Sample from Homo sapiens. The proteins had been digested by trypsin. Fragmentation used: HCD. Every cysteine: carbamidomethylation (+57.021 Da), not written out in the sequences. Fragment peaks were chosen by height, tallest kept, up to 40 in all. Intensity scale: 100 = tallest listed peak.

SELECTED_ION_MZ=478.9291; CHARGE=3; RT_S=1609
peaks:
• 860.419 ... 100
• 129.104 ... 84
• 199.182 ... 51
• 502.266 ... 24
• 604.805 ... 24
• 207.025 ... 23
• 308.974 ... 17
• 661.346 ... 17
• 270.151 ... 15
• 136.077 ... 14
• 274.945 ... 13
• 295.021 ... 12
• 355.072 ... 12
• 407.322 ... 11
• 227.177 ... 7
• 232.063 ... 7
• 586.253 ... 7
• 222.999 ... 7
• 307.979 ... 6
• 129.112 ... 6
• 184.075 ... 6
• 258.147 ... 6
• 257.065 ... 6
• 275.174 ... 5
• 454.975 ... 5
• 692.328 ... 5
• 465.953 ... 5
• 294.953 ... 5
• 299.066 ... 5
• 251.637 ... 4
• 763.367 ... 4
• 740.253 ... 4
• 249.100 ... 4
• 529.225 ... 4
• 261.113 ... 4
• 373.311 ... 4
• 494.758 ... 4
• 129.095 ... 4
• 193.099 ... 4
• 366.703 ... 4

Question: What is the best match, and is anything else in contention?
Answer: IIGYKPASSQDQK, probability 0.99

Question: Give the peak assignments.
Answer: 129.104 y1-H2O | 136.077 immonium Y | 199.182 a2 | 227.177 b2 | 258.147 y2-NH3 | 275.174 y2 | 494.758 y9++ | 586.253 int. PASSQD | 604.805 y11++ | 661.346 y12++ | 692.328 y6 | 763.367 y7 | 860.419 y8